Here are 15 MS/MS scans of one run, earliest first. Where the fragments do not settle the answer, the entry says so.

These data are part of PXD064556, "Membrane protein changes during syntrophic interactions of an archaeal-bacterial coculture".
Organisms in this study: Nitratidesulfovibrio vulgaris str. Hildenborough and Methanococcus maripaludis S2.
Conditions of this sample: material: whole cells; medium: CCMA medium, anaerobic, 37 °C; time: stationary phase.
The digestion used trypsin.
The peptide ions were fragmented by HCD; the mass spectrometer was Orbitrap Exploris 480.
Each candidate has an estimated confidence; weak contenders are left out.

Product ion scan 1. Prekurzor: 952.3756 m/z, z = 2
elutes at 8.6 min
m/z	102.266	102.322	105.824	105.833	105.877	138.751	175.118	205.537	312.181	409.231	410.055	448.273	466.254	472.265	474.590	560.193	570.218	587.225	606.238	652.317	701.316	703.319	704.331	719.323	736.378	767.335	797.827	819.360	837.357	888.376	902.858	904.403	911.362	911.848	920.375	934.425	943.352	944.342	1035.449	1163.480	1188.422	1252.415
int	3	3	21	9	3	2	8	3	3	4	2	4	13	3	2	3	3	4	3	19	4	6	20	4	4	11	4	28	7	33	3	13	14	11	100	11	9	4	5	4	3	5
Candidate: GGMGSGM[Oxidation]M[Oxidation]QMHDGEGPHR 40%; or GGM[Oxidation]GSGM[Oxidation]MQMHDGEGPHR 30%; or GGM[Oxidation]GSGMM[Oxidation]QMHDGEGPHR 25%
Observed mass: 1902.737 Da
Annotated peaks under the best match:
m/z 175.12: y1
m/z 312.18: y2
m/z 409.23: y3
m/z 466.25: y4
m/z 560.19: b11-H2O++
m/z 652.32: y6
m/z 767.34: y7
m/z 904.40: y8
m/z 920.38: precursor-CH4SO++
m/z 943.35: precursor-H2O++
m/z 1035.45: y9
m/z 1163.48: y10
m/z 1188.42: b12-CH4SO
m/z 1252.42: b12

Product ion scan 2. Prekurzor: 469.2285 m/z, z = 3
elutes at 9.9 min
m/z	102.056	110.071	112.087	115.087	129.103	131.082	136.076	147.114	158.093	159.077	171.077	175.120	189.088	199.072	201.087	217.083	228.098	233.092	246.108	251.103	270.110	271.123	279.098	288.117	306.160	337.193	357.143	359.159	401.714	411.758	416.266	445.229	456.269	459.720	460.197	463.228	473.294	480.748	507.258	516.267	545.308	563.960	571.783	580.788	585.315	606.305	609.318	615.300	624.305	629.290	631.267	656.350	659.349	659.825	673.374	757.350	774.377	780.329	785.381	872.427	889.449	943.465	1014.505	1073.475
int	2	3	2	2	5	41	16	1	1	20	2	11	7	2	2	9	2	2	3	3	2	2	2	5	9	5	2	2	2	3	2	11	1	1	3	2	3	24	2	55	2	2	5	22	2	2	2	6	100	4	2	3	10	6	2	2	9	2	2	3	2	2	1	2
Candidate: SASEAASEAEAARR 99%
Formula: C54H92N20O24
Intensity explained: 79%
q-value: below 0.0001
Observed mass: 1404.664 Da
Annotated peaks:
m/z 102.06: imm E
m/z 112.09: imm R-NH3
m/z 131.08: a2
m/z 158.09: y1-NH3
m/z 159.08: b2
m/z 175.12: y1
m/z 189.09: SE-CO internal
m/z 199.07: SE-H2O internal
m/z 201.09: EA internal
m/z 217.08: SE internal
m/z 228.10: b3-H2O
m/z 246.11: b3
m/z 270.11: ASE-H2O internal
m/z 288.12: ASE internal
m/z 337.19: y6++
m/z 357.14: b4-H2O
m/z 359.16: ASEA internal
m/z 401.71: y7++
m/z 445.23: y8++
m/z 456.27: y4-NH3
m/z 463.23: precursor-H2O+++
m/z 473.29: y4
m/z 480.75: y9++
m/z 507.26: y10-H2O++
m/z 516.27: y10++
m/z 571.78: y11-H2O++
m/z 580.79: y11++
m/z 585.32: y5-NH3
m/z 615.30: y12-H2O++
m/z 624.31: y12++
m/z 656.35: y6-NH3
m/z 659.83: y13++
m/z 673.37: y6
m/z 872.43: y8-NH3
m/z 889.45: y8
m/z 943.47: y9-NH3
m/z 1014.51: y10-NH3

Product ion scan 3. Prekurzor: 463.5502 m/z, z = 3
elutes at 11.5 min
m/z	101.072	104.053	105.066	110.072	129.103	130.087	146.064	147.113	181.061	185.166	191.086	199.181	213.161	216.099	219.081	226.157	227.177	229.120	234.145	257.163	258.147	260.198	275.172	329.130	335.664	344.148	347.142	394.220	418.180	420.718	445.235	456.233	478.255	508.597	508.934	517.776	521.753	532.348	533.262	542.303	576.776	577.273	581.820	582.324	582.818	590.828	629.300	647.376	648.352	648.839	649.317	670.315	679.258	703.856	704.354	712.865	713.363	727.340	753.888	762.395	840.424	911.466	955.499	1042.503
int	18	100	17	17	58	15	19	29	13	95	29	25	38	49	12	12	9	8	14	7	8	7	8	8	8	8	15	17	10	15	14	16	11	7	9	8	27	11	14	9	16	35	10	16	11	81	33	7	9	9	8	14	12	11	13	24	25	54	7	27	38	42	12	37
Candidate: MSQMALGHEEQK 99%
Formula: C56H93N17O20S2
Intensity explained: 54%
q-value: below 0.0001
Observed mass: 1387.629 Da
Annotated peaks:
m/z 101.07: imm Q
m/z 104.05: imm M
m/z 110.07: imm H
m/z 129.10: y1-H2O
m/z 130.09: y1-NH3
m/z 147.11: y1
m/z 191.09: a2
m/z 216.10: SQ internal
m/z 219.08: b2
m/z 257.16: y2-H2O
m/z 258.15: y2-NH3
m/z 275.17: y2
m/z 329.13: b3-H2O
m/z 335.66: y5++
m/z 347.14: b3
m/z 418.18: SQMA internal
m/z 420.72: y7++
m/z 456.23: y8++
m/z 521.75: y9++
m/z 533.26: y4
m/z 576.78: y10-H2O++
m/z 577.27: y10-NH3++
m/z 629.30: y11++
m/z 670.32: y5
m/z 727.34: y6
m/z 840.42: y7
m/z 911.47: y8
m/z 1042.50: y9

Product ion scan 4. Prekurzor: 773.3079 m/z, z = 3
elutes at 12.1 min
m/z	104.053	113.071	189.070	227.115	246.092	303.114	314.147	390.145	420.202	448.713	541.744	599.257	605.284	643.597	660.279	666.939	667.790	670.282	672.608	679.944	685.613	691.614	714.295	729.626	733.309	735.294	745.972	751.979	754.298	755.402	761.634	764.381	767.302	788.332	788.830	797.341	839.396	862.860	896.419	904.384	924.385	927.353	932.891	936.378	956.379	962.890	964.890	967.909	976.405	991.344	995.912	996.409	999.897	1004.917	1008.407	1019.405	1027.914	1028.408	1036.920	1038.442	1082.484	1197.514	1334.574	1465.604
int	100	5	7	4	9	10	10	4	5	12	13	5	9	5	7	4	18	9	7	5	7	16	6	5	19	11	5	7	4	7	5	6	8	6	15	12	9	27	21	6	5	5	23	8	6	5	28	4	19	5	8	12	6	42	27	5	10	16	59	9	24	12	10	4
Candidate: GGMGSGM[Oxidation]MQMHDGEGPHRGQNM 95%
Formula: C88H140N32O32S5
Intensity explained: 81%
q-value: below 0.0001
Observed mass: 2316.902 Da
Annotated peaks:
m/z 104.05: imm M
m/z 189.07: GM internal
m/z 246.09: b3
m/z 303.11: b4
m/z 390.15: b5
m/z 420.20: y7++
m/z 448.71: y8++
m/z 541.74: y10++
m/z 599.26: y11++
m/z 605.28: y5
m/z 667.79: y12++
m/z 691.61: y19+++
m/z 733.31: y13++
m/z 735.29: y20+++
m/z 751.98: precursor-CH4SO+++
m/z 754.30: y21+++
m/z 767.30: precursor-H2O+++
m/z 788.33: y14-H2O++
m/z 788.83: y14-NH3++
m/z 797.34: y14++
m/z 839.40: y7
m/z 862.86: y15++
m/z 896.42: y8
m/z 904.38: y16-CH4SO++
m/z 932.89: y17-CH4SO++
m/z 936.38: y16++
m/z 956.38: y17-NH3++
m/z 964.89: y17++
m/z 976.41: y18-CH4SO++
m/z 999.90: y18-NH3++
m/z 1004.92: y19-CH4SO++
m/z 1008.41: y18++
m/z 1019.41: b20-NH3++
m/z 1027.91: b20++
m/z 1028.41: y19-NH3++
m/z 1036.92: y19++
m/z 1082.48: y10
m/z 1197.51: y11
m/z 1334.57: y12
m/z 1465.60: y13

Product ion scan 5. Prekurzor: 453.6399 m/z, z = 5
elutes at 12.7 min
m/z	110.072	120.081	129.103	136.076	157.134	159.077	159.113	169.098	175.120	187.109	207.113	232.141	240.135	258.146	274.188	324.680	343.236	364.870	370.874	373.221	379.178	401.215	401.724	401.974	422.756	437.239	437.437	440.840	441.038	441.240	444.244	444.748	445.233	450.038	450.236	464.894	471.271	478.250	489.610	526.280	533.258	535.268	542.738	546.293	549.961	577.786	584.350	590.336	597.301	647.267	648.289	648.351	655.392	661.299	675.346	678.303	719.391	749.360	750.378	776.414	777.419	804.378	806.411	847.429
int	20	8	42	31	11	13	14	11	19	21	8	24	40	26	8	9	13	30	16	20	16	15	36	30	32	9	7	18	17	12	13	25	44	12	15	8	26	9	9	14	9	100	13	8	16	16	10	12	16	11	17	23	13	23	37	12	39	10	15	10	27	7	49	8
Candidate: M[Oxidation]RELDHKLDEHVELATRR 90%
Formula: C94H158N32O31S
Intensity explained: 20%
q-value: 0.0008
Observed mass: 2263.163 Da
Annotated peaks:
m/z 110.07: imm H
m/z 175.12: y1
m/z 370.87: y9+++
m/z 373.22: y6++
m/z 422.76: y7++
m/z 440.84: precursor-CH4SO^5
m/z 441.04: precursor-CH4SO^5 iso1
m/z 441.24: precursor-CH4SO^5 iso2
m/z 450.04: precursor-H2O^5
m/z 450.24: precursor-NH3^5
m/z 489.61: y12+++
m/z 577.79: b9++
m/z 597.30: b5-CH4SO
m/z 661.30: b5
Another precursor seems to contribute: VSAIGVGM[Oxidation]R/2 at m/z 453.25, with b2 187.11, b3 258.15, y3 379.18, y5 535.27, y6 648.35, y7 719.39

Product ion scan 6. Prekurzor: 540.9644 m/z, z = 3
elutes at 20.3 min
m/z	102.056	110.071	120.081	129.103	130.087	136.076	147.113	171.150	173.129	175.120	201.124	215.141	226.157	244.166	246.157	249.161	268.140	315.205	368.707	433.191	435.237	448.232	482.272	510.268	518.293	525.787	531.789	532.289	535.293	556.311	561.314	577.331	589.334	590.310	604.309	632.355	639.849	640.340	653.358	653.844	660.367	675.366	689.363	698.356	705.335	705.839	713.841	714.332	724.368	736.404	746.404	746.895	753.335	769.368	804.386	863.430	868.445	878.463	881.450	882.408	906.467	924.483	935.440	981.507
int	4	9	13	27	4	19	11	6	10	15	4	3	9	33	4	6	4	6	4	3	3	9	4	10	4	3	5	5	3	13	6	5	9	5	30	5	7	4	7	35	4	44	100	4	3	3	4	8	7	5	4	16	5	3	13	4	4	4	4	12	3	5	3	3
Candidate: [Gln->pyro-Glu]-QRLEPSLRDEVAPK 99%
Formula: C70H117N21O23
Intensity explained: 49%
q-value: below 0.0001
Observed mass: 1619.871 Da
Annotated peaks:
m/z 102.06: imm E
m/z 129.10: y1-H2O
m/z 130.09: y1-NH3
m/z 147.11: y1
m/z 173.13: SL-CO internal
m/z 201.12: SL internal
m/z 226.16: y2-H2O
m/z 244.17: y2
m/z 268.14: b2
m/z 315.21: y3
m/z 482.27: b8++
m/z 510.27: b4
m/z 535.29: precursor-NH3+++
m/z 556.31: y10++
m/z 604.31: b10++
m/z 653.84: b11++
m/z 689.36: b12++

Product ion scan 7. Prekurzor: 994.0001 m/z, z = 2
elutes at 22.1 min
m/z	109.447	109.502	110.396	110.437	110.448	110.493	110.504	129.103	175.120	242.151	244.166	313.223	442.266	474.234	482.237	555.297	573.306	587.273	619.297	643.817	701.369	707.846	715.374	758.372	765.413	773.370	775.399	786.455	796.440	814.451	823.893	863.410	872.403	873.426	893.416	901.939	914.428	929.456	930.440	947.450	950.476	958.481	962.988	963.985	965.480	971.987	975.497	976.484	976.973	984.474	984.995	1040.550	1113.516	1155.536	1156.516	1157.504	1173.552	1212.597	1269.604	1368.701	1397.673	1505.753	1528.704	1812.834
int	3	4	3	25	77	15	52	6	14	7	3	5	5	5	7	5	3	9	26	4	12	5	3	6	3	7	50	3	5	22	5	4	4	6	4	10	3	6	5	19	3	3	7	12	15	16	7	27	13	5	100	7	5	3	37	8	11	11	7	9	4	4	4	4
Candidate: ALGVTMQLPEGDRHGYSR 99%
Formula: C84H135N27O27S
Intensity explained: 56%
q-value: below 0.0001
Observed mass: 1985.986 Da
Annotated peaks:
m/z 175.12: y1
m/z 242.15: b3
m/z 442.27: b5
m/z 482.24: y4
m/z 555.30: b6-H2O
m/z 573.31: b6
m/z 587.27: y10++
m/z 619.30: y5
m/z 643.82: y11++
m/z 701.37: b7
m/z 707.85: y12++
m/z 758.37: y6-NH3
m/z 773.37: y13++
m/z 775.40: y6
m/z 786.46: a8
m/z 796.44: b8-H2O
m/z 814.45: b8
m/z 823.89: y14++
m/z 872.40: y7-H2O
m/z 873.43: y15++
m/z 893.42: y16-NH3++
m/z 901.94: y16++
m/z 947.45: y8
m/z 958.48: y17++
m/z 985.00: precursor-H2O++
m/z 1040.55: b10
m/z 1155.54: y10-H2O
m/z 1156.52: y10-NH3
m/z 1173.55: y10
m/z 1212.60: b12
m/z 1269.60: y11-NH3
m/z 1368.70: b13
m/z 1397.67: y12-NH3
m/z 1505.75: b14
m/z 1528.70: y13-NH3

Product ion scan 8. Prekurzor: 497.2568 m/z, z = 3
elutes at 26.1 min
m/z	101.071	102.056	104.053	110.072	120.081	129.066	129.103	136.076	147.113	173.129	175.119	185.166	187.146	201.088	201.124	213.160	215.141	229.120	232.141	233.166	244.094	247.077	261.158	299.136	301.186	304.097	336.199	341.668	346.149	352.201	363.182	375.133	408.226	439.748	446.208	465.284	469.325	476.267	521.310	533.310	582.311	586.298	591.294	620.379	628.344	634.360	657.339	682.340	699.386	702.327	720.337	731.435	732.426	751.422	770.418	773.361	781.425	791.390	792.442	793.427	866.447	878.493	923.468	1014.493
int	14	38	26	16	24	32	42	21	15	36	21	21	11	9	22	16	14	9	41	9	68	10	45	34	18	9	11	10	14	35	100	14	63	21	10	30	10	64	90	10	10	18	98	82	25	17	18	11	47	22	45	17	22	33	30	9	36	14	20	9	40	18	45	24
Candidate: ITHLYAAEDLMGR 99%
Formula: C65H104N18O20S
Intensity explained: 40%
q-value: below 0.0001
Observed mass: 1488.749 Da
Annotated peaks:
m/z 102.06: imm E
m/z 104.05: imm M
m/z 110.07: imm H
m/z 136.08: imm Y
m/z 175.12: y1
m/z 187.15: a2
m/z 215.14: b2
m/z 232.14: y2
m/z 352.20: b3
m/z 363.18: y3
m/z 465.28: b4
m/z 476.27: y4
m/z 591.29: y5
m/z 628.34: b5
m/z 699.39: b6
m/z 702.33: y6-H2O
m/z 720.34: y6
m/z 770.42: b7
m/z 773.36: y7-H2O
m/z 1014.49: b9
Another precursor seems to contribute: AGDMVLFNK/2 at m/z 497.76, with b2 129.07, y1 147.11, b3 244.09, y2 261.16, b4 375.13, y3 408.23, y4 521.31, y5 620.38, y6 751.42, y7 866.45, y8 923.47

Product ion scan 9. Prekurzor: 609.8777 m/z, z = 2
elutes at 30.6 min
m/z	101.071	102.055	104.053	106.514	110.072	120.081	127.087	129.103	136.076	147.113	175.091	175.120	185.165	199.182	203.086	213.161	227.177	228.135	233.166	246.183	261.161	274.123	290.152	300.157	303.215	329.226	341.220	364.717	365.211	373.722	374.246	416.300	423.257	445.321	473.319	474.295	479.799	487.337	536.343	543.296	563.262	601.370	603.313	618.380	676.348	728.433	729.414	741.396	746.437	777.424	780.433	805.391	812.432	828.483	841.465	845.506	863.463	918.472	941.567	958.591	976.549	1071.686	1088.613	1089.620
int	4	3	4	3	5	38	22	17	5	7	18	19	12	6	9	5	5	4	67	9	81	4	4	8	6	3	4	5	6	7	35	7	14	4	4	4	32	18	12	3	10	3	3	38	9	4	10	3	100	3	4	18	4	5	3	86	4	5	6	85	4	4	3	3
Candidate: FLLVQMAIKR 99%
Formula: C57H99N15O12S
Intensity explained: 80%
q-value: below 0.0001
Observed mass: 1217.741 Da
Annotated peaks:
m/z 101.07: imm Q
m/z 104.05: imm M
m/z 120.08: imm F
m/z 175.09: MA-CO internal
m/z 175.12: y1
m/z 185.17: LV-CO internal
m/z 199.18: LL-CO internal
m/z 203.09: MA internal
m/z 213.16: LV internal
m/z 227.18: LL internal
m/z 228.14: VQ internal
m/z 233.17: a2
m/z 261.16: b2
m/z 303.22: y2
m/z 341.22: LVQ internal
m/z 365.21: y6-NH3++
m/z 373.72: y6++
m/z 374.25: b3
m/z 416.30: y3
m/z 423.26: y7++
m/z 445.32: a4
m/z 473.32: b4
m/z 479.80: y8++
m/z 487.34: y4
m/z 536.34: y9++
m/z 601.37: b5
m/z 618.38: y5
m/z 729.41: y6-NH3
m/z 746.44: y6
m/z 828.48: y7-NH3
m/z 845.51: y7
m/z 941.57: y8-NH3
m/z 958.59: y8

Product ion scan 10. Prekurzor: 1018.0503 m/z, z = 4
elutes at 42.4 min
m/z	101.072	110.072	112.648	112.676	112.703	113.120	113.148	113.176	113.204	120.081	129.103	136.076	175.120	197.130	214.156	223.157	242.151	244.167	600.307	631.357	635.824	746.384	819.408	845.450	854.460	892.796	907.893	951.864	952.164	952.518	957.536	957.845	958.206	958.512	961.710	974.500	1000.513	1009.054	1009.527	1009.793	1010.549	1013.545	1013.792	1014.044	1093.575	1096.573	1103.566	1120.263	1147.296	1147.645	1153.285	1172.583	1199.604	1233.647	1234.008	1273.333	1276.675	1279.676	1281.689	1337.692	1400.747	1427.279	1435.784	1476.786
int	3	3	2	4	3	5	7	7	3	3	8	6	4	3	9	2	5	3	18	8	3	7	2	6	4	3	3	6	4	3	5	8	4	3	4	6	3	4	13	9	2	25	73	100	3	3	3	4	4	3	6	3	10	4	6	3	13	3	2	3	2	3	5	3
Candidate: QIEQLVALQRVDDEIHAIRSELKNAPQEVDSLQQR 90%
Formula: C173H290N54O59
Intensity explained: 67%
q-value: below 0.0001
Observed mass: 4068.172 Da
Annotated peaks:
m/z 101.07: a1
m/z 110.07: imm H
m/z 175.12: y1
m/z 214.16: a2
m/z 242.15: b2
m/z 600.31: y10++
m/z 631.36: y5
m/z 635.82: y11++
m/z 746.38: y6
m/z 845.45: y7
m/z 854.46: y22+++
m/z 892.80: y23+++
m/z 957.54: b25+++
m/z 974.50: y8
m/z 1013.55: precursor-H2O++++
m/z 1013.79: precursor-NH3++++
m/z 1014.04: precursor-NH3++++ iso1
m/z 1096.57: y28+++
m/z 1120.26: y29+++
m/z 1153.29: y30+++
m/z 1199.60: y10
m/z 1233.65: y32+++
m/z 1276.68: y33+++
m/z 1427.28: b25-NH3++
m/z 1435.78: b25++

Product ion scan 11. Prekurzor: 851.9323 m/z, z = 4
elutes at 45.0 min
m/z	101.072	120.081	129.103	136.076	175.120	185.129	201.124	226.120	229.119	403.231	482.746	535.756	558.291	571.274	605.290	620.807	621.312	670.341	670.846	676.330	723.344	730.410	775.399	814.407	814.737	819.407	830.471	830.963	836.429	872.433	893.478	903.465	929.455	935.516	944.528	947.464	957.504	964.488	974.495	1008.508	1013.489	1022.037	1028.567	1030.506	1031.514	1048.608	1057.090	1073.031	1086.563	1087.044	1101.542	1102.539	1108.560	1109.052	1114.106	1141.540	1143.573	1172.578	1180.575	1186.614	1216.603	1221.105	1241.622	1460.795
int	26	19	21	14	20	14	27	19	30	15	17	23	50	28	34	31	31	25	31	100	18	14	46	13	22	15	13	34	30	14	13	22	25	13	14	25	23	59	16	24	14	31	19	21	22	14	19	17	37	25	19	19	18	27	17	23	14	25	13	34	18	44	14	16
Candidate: QSAAHDIIQPGAAESEVARLDEAAAQVASDLDR 90%
Formula: C141H230N44O54
Intensity explained: 43%
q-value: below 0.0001
Observed mass: 3403.700 Da
Annotated peaks:
m/z 101.07: a1
m/z 175.12: y1
m/z 226.12: PGA internal
m/z 403.23: y3
m/z 482.75: b9++
m/z 605.29: y5
m/z 676.33: y6
m/z 723.34: b7
m/z 775.40: y7
m/z 814.41: y24+++
m/z 814.74: y24+++ iso1
m/z 819.41: b8-NH3
m/z 836.43: b8
m/z 903.47: y8
m/z 947.46: b9-NH3
m/z 964.49: b9
m/z 974.50: y9
m/z 1008.51: y19++
m/z 1073.03: y20++
m/z 1101.54: b11-NH3
m/z 1102.54: b11-NH3 iso1
m/z 1172.58: y23++
m/z 1180.58: b23++
m/z 1221.11: y24++

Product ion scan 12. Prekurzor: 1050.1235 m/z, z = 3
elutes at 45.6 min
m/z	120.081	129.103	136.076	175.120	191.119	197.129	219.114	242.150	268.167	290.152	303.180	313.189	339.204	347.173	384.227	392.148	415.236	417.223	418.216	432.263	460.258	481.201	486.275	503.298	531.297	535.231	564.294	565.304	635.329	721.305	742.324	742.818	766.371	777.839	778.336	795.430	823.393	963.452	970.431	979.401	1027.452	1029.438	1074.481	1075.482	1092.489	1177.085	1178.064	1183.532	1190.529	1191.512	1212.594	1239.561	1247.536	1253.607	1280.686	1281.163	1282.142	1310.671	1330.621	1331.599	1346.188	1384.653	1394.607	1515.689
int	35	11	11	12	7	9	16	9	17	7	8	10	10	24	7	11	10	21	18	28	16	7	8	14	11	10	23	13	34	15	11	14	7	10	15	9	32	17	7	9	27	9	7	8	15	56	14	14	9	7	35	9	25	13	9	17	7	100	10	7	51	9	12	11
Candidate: DGHGPAWGNSLFEDAAEFGYGM[Oxidation]GMAFNQR 99%
Formula: C138H190N38O44S2
Intensity explained: 39%
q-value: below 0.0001
Observed mass: 3147.349 Da
Annotated peaks:
m/z 120.08: imm F
m/z 136.08: imm Y
m/z 175.12: y1
m/z 303.18: y2
m/z 392.15: FED internal
m/z 417.22: y3
m/z 481.20: b10-H2O++
m/z 535.23: b6
m/z 564.29: y4
m/z 635.33: y5
m/z 721.31: b7
m/z 742.32: b14++
m/z 766.37: y6
m/z 777.84: b15++
m/z 778.34: b8
m/z 823.39: y7
m/z 963.45: y9-CH4SO
m/z 970.43: y8
m/z 979.40: b10
m/z 1027.45: y9
m/z 1074.48: b11-H2O
m/z 1075.48: b11-H2O iso1
m/z 1092.49: b11
m/z 1183.53: y11-CH4SO
m/z 1239.56: b12
m/z 1247.54: y11
m/z 1394.61: y12
Another precursor seems to contribute: FAAGIAPVAPVIGDDLKMMGATNDMVLYGGR/3 at m/z 1050.87, with b2 219.11, b3 290.15, b4 347.17, b5 460.26, b6 531.30, y12 1253.61, y14 1515.69

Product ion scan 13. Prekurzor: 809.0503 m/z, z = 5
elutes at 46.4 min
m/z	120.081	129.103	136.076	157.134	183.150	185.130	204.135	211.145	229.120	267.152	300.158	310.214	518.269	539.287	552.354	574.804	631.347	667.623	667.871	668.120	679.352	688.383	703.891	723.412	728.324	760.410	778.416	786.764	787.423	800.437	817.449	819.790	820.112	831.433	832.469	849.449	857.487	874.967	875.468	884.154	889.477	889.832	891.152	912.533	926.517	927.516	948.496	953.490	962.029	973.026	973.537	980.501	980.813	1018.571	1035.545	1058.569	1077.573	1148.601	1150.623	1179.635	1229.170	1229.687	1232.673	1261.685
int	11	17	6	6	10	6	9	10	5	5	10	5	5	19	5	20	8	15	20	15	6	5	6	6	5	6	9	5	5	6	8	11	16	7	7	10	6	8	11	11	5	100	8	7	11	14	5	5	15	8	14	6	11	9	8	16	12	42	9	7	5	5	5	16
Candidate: EAVEHIVALDAILPIVNKGNPVDNLTIDQLRAIYEGK 90%
Formula: C181H298N48O56
Intensity explained: 66%
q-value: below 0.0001
Observed mass: 4040.215 Da
Annotated peaks:
m/z 129.10: y1-H2O
m/z 136.08: imm Y
m/z 157.13: AL-CO internal
m/z 183.15: LP-CO internal
m/z 185.13: AL internal
m/z 204.14: y2
m/z 211.15: LP internal
m/z 229.12: VE internal
m/z 300.16: b3
m/z 310.21: PIV internal
m/z 539.29: b10++
m/z 552.35: PIVNK internal
m/z 574.80: b11++
m/z 631.35: b12++
m/z 679.35: b6
m/z 703.89: y12++
m/z 760.41: b7-H2O
m/z 778.42: b7
m/z 786.76: y21+++
m/z 817.45: y14++
m/z 819.79: y22+++
m/z 831.43: b8-H2O
m/z 849.45: b8
m/z 857.49: y23+++
m/z 874.97: y15++
m/z 875.47: y15++ iso1
m/z 889.83: y24+++
m/z 927.52: y25+++
m/z 973.03: y17++
m/z 973.54: y17++ iso1
m/z 1058.57: y19++
m/z 1077.57: b10
m/z 1148.60: b11
m/z 1179.64: y21++
m/z 1229.17: y22++
m/z 1261.69: b12

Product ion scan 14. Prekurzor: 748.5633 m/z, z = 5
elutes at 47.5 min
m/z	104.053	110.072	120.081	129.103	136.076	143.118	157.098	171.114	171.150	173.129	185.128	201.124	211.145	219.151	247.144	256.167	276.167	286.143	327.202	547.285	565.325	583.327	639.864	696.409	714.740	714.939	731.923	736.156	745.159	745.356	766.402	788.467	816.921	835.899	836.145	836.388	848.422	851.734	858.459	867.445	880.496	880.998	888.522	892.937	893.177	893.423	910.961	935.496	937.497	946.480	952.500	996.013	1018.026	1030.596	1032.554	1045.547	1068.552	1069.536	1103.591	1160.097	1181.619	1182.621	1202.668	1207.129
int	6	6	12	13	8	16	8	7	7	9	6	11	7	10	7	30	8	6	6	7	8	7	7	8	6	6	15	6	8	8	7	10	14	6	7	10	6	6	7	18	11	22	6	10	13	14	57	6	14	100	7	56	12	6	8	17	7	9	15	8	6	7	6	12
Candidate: GIDLKEKVMTTMETARENMEDLM[Oxidation]AEATHAAETR 20%; or GIDLKEKVMTTM[Oxidation]ETARENMEDLMAEATHAAETR 15%; or GIDLKEKVM[Oxidation]TTMETARENMEDLMAEATHAAETR 15%; or GIDLKEKVMTTMETARENM[Oxidation]EDLMAEATHAAETR 15%; or something else 35%
Observed mass: 3737.780 Da
Annotated peaks under the best match:
m/z 104.05: imm M
m/z 110.07: imm H
m/z 143.12: a2
m/z 171.11: b2
m/z 276.17: y2
m/z 286.14: b3
m/z 547.29: y5
m/z 745.16: precursor-NH3^5
m/z 745.36: precursor-NH3^5 iso1

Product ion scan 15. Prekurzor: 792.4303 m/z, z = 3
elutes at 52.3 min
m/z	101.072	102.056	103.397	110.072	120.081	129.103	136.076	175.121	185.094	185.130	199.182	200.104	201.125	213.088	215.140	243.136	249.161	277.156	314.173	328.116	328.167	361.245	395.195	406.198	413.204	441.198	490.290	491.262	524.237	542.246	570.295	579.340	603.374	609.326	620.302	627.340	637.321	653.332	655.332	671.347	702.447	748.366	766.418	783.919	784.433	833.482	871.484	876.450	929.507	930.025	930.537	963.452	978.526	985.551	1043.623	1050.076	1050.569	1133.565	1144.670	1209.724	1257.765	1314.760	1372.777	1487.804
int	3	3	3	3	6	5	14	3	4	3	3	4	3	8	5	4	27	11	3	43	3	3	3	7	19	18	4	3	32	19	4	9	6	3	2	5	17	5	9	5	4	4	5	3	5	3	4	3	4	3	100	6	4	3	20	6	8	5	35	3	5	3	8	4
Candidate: YIELDGEGAIDAIKDKLLAQLS 60%; or something else 40%
Observed mass: 2374.269 Da
Annotated peaks:
m/z 101.07: imm Q
m/z 102.06: imm E
m/z 136.08: imm Y
m/z 201.13: y2-H2O
m/z 249.16: a2
m/z 277.16: b2
m/z 406.20: b3
m/z 871.48: y17++
m/z 985.55: y19++
m/z 1050.08: y20++
m/z 1050.57: y20++ iso1
m/z 1314.76: y12